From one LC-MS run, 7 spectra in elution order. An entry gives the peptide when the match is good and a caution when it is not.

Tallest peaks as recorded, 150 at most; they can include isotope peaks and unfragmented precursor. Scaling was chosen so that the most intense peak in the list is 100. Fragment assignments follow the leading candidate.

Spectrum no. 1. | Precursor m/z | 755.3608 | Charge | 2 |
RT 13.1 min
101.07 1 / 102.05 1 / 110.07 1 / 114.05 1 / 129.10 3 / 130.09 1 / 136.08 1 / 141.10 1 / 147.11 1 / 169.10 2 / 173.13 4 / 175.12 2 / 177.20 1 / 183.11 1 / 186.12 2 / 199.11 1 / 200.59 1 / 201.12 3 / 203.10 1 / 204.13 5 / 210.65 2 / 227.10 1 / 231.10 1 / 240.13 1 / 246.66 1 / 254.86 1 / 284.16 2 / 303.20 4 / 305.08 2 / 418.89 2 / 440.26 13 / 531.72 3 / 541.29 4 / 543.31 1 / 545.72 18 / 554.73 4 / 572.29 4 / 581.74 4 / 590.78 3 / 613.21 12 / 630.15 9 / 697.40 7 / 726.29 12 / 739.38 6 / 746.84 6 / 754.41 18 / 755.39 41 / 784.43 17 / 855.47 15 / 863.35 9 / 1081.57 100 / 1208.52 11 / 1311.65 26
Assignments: b11-H2O++ (545.72) | y8+ (784.43) | y9-H2O++ (440.26) | b7+ (726.29) | b6+ (613.21) | b8+ (863.35) | precursor-NH3++ (746.84) | y2+ (204.13) | y3+ (303.20) | b11++ (554.73) | y1-H2O+ (129.10) | y2-H2O+ (186.12) | y1+ (147.11) | imm. H (110.07) | y6-NH3+ (543.31) | y1-NH3+ (130.09)
Assignment: [Formyl]-MSGGDHLHSGTVVGK
Chance of being right: 85%
Lower-ranked matches: anything else, probability 15%
Monoisotopic mass: 1508.7042 Da
Precursor error: +1.9 ppm
Share of listed intensity explained: 28%
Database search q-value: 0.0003

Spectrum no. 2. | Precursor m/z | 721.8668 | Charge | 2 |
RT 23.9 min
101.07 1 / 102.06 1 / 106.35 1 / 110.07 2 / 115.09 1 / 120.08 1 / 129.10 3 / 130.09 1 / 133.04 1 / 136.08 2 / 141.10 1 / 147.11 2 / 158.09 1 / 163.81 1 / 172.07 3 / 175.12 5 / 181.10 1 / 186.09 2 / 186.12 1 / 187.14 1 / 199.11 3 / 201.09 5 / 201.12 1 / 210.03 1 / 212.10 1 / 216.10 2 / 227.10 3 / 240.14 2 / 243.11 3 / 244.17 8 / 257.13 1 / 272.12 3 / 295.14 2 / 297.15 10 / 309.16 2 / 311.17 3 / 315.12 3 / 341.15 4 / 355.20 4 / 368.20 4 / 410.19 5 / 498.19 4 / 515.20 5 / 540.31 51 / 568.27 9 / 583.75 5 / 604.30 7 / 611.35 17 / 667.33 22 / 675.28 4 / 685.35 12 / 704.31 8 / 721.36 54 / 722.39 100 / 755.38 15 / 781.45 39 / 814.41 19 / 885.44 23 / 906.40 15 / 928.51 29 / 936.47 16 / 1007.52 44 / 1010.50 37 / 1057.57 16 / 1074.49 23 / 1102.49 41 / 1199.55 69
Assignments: b12+ (1199.55) | y5+ (540.31) | y8+ (781.45) | y9+ (928.51) | y6+ (611.35) | y10+ (1057.57) | PAQ internal (297.15) | y2+ (244.17) | b5+ (515.20) | b2+ (201.09) | b5-NH3+ (498.19) | y3-NH3+ (355.20) | b3+ (272.12) | y1-H2O+ (129.10) | AN internal (186.09) | y1+ (147.11) | imm. F (120.08) | y1-NH3+ (130.09) | AN-CO internal (158.09) | imm. E (102.06) | imm. Q (101.07)
Assignment: AEANEFGLAPAQPK
Chance of being right: 99%
Monoisotopic mass: 1441.7201 Da
Precursor error: -0.8 ppm
Share of listed intensity explained: 35%
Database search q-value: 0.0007
Peptide ends: one end was not made by the enzyme

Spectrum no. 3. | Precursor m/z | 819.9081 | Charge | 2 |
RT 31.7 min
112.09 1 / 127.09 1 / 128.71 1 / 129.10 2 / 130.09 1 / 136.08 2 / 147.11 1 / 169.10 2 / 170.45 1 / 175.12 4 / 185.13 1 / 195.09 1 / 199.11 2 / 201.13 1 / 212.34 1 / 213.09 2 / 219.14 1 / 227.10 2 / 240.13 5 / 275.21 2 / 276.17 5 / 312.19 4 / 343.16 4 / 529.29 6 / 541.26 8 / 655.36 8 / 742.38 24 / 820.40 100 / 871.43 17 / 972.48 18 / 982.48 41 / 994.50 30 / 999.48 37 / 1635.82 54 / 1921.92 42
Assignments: y8+ (999.48) | y6+ (742.38) | y7+ (871.43) | y5+ (655.36) | b5+ (541.26) | y2+ (276.17) | b3+ (312.19) | LND internal (343.16) | y1+ (175.12) | b2+ (199.11) | imm. R-NH3 (112.09)
Assignment: [Formyl]-VALNDVQESHLETR
Chance of being right: 90%
Monoisotopic mass: 1637.8009 Da
Precursor error: +0.4 ppm
Share of listed intensity explained: 26%
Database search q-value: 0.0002

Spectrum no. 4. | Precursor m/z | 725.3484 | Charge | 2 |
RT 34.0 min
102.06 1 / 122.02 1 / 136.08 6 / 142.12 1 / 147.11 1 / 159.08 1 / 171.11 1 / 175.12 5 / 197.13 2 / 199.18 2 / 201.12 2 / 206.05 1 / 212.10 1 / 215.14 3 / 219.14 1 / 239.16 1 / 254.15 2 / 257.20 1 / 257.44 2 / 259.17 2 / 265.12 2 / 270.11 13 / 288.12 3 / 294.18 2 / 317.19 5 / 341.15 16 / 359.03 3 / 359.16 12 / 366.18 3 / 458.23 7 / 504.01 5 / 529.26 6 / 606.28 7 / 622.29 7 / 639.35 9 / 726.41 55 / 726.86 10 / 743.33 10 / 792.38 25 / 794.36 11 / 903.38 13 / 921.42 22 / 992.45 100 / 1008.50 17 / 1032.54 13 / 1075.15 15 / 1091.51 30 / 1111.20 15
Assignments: y10+ (992.45) | y11+ (1091.51) | y8+ (792.38) | y9+ (921.42) | b4-H2O+ (341.15) | b3-H2O+ (270.11) | b4+ (359.16) | y6+ (606.28) | b5+ (458.23) | b6+ (529.26) | y3+ (317.19) | y1+ (175.12) | b3+ (288.12) | AV internal (171.11) | a2+ (159.08) | imm. E (102.06)
Assignment: [Formyl]-SATAVAESVSSDAAR
Chance of being right: 85%
Lower-ranked matches: anything else, probability 15%
Monoisotopic mass: 1448.6743 Da
Precursor error: +5.5 ppm
Share of listed intensity explained: 54%

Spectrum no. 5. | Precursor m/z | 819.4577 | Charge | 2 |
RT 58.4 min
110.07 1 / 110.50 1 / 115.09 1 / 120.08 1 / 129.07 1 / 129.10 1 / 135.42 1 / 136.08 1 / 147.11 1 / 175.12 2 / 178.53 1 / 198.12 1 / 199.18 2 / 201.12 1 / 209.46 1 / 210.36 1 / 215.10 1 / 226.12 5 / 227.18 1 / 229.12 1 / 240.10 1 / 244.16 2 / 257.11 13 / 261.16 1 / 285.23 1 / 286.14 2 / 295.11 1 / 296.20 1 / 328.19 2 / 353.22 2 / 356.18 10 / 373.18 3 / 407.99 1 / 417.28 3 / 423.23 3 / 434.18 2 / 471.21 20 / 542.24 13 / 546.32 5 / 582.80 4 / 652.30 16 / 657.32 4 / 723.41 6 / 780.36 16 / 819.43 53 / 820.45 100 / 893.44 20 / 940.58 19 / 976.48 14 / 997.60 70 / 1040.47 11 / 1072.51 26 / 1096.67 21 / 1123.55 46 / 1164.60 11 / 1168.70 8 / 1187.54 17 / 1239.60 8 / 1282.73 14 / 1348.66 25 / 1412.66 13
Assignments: y10+ (997.60) | y11+ (1096.67) | b4+ (471.21) | y9+ (940.58) | y13+ (1282.73) | b5+ (542.24) | b2+ (257.11) | b3+ (356.18) | y5+ (546.32) | y4+ (417.28) | a3+ (328.19) | VGPV internal (353.22) | VDA internal (286.14) | a2+ (229.12) | PVV internal (296.20) | y1+ (147.11) | y1-H2O+ (129.10) | VD internal (215.10)
Assignment: [Formyl]-EVVDAVGPVVVEAAKK
Chance of being right: 90%
Monoisotopic mass: 1636.9036 Da
Precursor error: -1.7 ppm
Share of listed intensity explained: 32%
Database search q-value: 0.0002

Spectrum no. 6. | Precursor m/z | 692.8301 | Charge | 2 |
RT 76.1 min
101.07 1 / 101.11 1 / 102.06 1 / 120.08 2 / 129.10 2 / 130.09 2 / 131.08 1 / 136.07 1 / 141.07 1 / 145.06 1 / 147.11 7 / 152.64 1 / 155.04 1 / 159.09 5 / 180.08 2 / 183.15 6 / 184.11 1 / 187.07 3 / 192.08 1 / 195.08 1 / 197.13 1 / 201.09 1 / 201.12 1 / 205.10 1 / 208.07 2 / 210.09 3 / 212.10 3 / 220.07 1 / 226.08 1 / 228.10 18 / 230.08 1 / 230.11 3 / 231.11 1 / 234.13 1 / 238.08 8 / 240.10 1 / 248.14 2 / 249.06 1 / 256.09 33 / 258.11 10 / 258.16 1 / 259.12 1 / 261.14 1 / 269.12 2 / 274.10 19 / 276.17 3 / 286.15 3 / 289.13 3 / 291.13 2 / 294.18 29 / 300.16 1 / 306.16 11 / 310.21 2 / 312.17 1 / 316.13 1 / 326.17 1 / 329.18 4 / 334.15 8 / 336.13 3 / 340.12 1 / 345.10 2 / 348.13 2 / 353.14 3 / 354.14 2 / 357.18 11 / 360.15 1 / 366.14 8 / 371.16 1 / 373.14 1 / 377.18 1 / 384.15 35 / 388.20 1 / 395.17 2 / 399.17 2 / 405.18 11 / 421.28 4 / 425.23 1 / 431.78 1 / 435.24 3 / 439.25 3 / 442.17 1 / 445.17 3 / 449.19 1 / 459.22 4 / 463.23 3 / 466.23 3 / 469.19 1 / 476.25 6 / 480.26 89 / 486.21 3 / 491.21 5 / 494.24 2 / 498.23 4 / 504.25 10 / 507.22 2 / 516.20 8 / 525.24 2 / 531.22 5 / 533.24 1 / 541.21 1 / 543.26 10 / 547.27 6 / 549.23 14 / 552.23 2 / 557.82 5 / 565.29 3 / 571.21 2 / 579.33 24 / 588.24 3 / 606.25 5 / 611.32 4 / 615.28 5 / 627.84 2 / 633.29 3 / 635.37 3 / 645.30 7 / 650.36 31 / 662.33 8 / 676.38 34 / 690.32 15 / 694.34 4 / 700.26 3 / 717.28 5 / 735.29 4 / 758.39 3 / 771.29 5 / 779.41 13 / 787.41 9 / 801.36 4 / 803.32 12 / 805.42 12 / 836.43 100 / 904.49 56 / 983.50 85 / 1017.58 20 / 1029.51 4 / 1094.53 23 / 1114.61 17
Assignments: y7+ (836.43) | y3+ (480.26) | y8+ (983.50) | b4-H2O+ (384.15) | b3-H2O+ (256.09) | y5+ (650.36) | y2+ (294.18) | y4+ (579.33) | y9-NH3+ (1094.53) | b3+ (274.10) | b5+ (549.23) | y6+ (779.41) | FGEA internal (405.18) | GEAV internal (357.18) | GEA internal (258.11) | y1+ (147.11) | b6+ (606.25) | b5-H2O+ (531.22) | imm. W (159.09) | b7-H2O+ (717.28) | b7+ (735.29) | VW internal (286.15) | y2-H2O+ (276.17) | TQ internal (230.11) | TQ-H2O internal (212.10) | b6-H2O+ (588.24) | GE internal (187.07) | y3-NH3+ (463.23) | y1-H2O+ (129.10) | y1-NH3+ (130.09) | imm. F (120.08) | imm. Q (101.07) | TQF internal (377.18) | VW-CO internal (258.16) | EA internal (201.09) | b2-H2O+ (155.04) | EAV internal (300.16) | FG internal (205.10) | GEA-H2O internal (240.10) | a2+ (145.06) | imm. E (102.06) | imm. K (101.11)
Assignment: [Formyl]-SGTQFGEAVWFK
Chance of being right: 85%
Lower-ranked matches: anything else, probability 15%
Monoisotopic mass: 1383.6459 Da
Precursor error: -0.2 ppm
Share of listed intensity explained: 57%

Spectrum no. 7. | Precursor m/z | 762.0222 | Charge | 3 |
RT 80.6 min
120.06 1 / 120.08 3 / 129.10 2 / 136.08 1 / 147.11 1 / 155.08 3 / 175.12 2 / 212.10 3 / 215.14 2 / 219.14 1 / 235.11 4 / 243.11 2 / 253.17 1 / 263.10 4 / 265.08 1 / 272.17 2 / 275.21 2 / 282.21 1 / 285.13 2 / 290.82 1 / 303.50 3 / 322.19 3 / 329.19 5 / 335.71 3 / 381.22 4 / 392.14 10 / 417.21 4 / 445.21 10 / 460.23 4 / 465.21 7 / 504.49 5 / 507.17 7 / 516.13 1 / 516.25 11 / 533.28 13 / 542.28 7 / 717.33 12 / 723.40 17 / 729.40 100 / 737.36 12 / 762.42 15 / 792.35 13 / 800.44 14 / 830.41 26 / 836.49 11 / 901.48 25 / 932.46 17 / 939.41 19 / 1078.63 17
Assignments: y7+ (830.41) | b8+ (939.41) | b7+ (792.35) | y6+ (717.33) | b4+ (465.21) | y3+ (329.19) | y4+ (460.23) | ALH internal (322.19) | imm. F (120.08) | y2+ (272.17) | y1+ (175.12)
Assignment: [Formyl]-DALHPTEFC[Carbamidomethyl]QNLLEQMGPR
Chance of being right: 80%
Lower-ranked matches: anything else, probability 20%

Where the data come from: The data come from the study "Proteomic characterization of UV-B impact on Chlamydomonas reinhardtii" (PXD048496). The sample was obtained from Chlamydomonas reinhardtii. Sample details: material: cells, membrane-enriched pellet; treatment: UV-B; time: 16 h; medium: High Salt Medium. Proteins were cut into peptides with trypsin. The peptides were measured on Q Exactive HF.